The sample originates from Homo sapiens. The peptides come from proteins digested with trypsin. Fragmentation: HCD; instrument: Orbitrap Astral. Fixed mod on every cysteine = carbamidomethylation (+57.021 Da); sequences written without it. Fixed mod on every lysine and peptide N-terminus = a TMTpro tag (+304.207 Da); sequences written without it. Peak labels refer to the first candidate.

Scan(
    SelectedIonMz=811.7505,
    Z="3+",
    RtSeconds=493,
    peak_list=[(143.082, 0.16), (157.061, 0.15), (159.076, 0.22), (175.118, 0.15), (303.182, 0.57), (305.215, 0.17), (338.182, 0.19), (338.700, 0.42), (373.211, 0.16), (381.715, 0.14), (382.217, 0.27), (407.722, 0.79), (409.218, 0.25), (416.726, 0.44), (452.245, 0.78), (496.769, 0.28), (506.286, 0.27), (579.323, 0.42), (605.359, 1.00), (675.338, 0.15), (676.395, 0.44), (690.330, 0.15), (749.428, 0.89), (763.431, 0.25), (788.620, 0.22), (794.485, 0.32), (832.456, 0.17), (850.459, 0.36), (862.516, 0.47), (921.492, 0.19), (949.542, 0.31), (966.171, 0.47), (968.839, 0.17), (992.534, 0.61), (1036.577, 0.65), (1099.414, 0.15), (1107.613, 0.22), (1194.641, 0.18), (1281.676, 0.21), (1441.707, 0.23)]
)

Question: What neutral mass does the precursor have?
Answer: Taking the proton mass 1.00728 off the m/z and then multiplying by 3 gives 2432.230 Da.

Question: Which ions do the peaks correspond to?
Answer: 143.082 (AA internal), 159.076 (AS internal), 175.118 (y1), 305.215 (tag ion), 338.182 (y2), 409.218 (y3), 506.286 (b2), 579.323 (y5), 605.359 (b3), 676.395 (b4), 749.428 (y7), 763.431 (b5), 832.456 (b6-H2O), 850.459 (b6), 862.516 (y8), 921.492 (b7), 949.542 (y9), 992.534 (b8), 1036.577 (y10), 1107.613 (y11), 1194.641 (y12), 1281.676 (y13), 1441.707 (y14)

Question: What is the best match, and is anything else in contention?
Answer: SNVASSAACSSASSLGLGLAYR
Reliability: confident

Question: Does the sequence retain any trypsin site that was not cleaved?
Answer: No, none.

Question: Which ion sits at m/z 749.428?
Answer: For m/z 749.428, the assignment is y7: the last 7 residues (GLGLAYR), charge 1+.

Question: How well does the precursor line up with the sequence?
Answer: Since the calculated m/z is 811.7503, the error works out to +0.3 ppm.

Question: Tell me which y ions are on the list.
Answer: y1, y2, y3, y5, y7, y8, y9, y10, y11, y12, y13 and y14.